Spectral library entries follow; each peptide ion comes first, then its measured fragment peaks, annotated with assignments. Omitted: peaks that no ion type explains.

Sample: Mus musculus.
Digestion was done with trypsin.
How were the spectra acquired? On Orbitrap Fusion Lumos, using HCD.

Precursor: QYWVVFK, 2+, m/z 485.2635
picco 120.080 int. 56 <imm(F)>
picco 129.101 int. 43 <y1-H2O>
picco 130.085 int. 32 <y1-NH3>
picco 136.075 int. 22 <imm(Y)>
picco 147.112 int. 71 <y1>
picco 159.091 int. 90 <imm(W)>
picco 171.149 int. 3 <internal VV-CO>
picco 199.143 int. 6 <internal VV>
picco 258.159 int. 14 <internal WV-CO>
picco 264.133 int. 17 <a2>
picco 274.118 int. 27 <b2-H2O>
picco 276.170 int. 18 <y2-H2O>
picco 286.154 int. 19 <internal WV>
picco 292.129 int. 4 <b2>
picco 294.181 int. 100 <y2>
picco 331.188 int. 12 <y5-NH3++>
picco 350.150 int. 6 <internal YW>
picco 385.223 int. 8 <internal WVV>
picco 393.249 int. 58 <y3>
picco 460.198 int. 25 <b3-H2O>
picco 461.186 int. 35 <b3-NH3>
picco 476.258 int. 34 <precursor-H2O++>
picco 492.318 int. 43 <y4>
picco 559.267 int. 46 <b4-H2O>
picco 658.335 int. 23 <b5-H2O>
picco 678.397 int. 35 <y5>
picco 841.465 int. 5 <y6>
Conf.: confident

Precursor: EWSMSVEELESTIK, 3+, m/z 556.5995
picco 129.102 int. 28 <y1-H2O>
picco 147.113 int. 28 <y1>
picco 159.091 int. 27 <imm(W)>
picco 260.197 int. 26 <y2>
picco 298.116 int. 23 <b2-H2O>
picco 361.247 int. 27 <y3>
picco 385.150 int. 54 <b3-H2O>
picco 448.277 int. 87 <y4>
picco 559.310 int. 31 <y5-H2O>
picco 577.319 int. 100 <y5>
picco 603.225 int. 41 <b5-H2O>
picco 633.325 int. 44 <y11++>
picco 690.402 int. 100 <y6>
picco 819.448 int. 73 <y7>
picco 948.494 int. 84 <y8>
Conf.: confident

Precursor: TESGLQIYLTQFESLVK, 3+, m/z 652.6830
picco 120.080 int. 25 <imm(F)>
picco 129.102 int. 11 <y1-H2O>
picco 130.086 int. 12 <y1-NH3>
picco 136.075 int. 100 <imm(Y)>
picco 143.117 int. 12 <internal GL-CO>
picco 147.112 int. 28 <y1>
picco 171.113 int. 15 <internal GL>
picco 203.102 int. 52 <a2>
picco 230.113 int. 17 <internal TQ>
picco 231.097 int. 40 <b2>
picco 242.149 int. 27 <internal LQ>
picco 246.181 int. 16 <y2>
picco 386.202 int. 22 <internal SGLQ>
picco 416.730 int. 18 <y7-H2O++>
picco 446.300 int. 31 <y4>
picco 470.226 int. 22 <b5-H2O>
picco 488.237 int. 19 <b5>
picco 575.340 int. 23 <y5>
picco 598.282 int. 23 <b6-H2O>
picco 616.297 int. 31 <b6>
picco 711.377 int. 35 <b7-H2O>
picco 722.408 int. 79 <y6>
picco 729.377 int. 54 <b7>
picco 833.444 int. 25 <y7-NH3>
picco 850.476 int. 29 <y7>
picco 874.431 int. 26 <b8-H2O>
picco 951.517 int. 89 <y8>
picco 1064.604 int. 30 <y9>
picco 1227.657 int. 19 <y10>
Conf.: confident

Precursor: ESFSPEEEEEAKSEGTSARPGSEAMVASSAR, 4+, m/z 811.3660
picco 120.080 int. 18 <imm(F)>
picco 189.086 int. 5 <a2>
picco 199.071 int. 5 <b2-H2O>
picco 207.111 int. 8 <internal SF-CO>
picco 217.080 int. 7 <b2>
picco 227.101 int. 5 <internal PE>
picco 235.105 int. 9 <internal SF>
picco 346.137 int. 8 <b3-H2O>
picco 356.144 int. 2 <internal PEE>
picco 420.217 int. 3 <y4>
picco 433.171 int. 10 <b4-H2O>
picco 485.188 int. 5 <internal PEEE>
picco 491.257 int. 5 <y5>
picco 590.325 int. 3 <y6>
picco 770.025 int. 5 <y23+++>
picco 789.384 int. 3 <y16++>
picco 813.047 int. 9 <y24+++>
picco 817.896 int. 17 <y17++>
picco 856.055 int. 13 <y25+++>
picco 882.412 int. 8 <y18++>
picco 899.080 int. 5 <y26+++>
picco 899.406 int. 14 <y26+++ iso1>
picco 925.934 int. 18 <y19++>
picco 931.421 int. 100 <y27+++>
picco 960.431 int. 26 <y28+++>
picco 989.978 int. 9 <y20++>
picco 1009.453 int. 10 <y29+++>
picco 1025.498 int. 8 <y21++>
picco 1090.021 int. 4 <y22++>
picco 1154.535 int. 5 <y23++>
picco 1162.541 int. 4 <y12>
picco 1219.056 int. 4 <y24++>
Conf.: confident

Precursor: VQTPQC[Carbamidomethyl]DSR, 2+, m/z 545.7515
picco 175.119 int. 13 <y1>
picco 211.107 int. 22 <b2-NH3>
picco 228.134 int. 53 <b2>
picco 262.150 int. 37 <y2>
picco 329.183 int. 13 <b3>
picco 381.663 int. 25 <y6++>
picco 423.186 int. 10 <y7-H2O++>
picco 537.208 int. 14 <y4>
picco 762.320 int. 100 <y6>
picco 863.367 int. 80 <y7>
Conf.: confident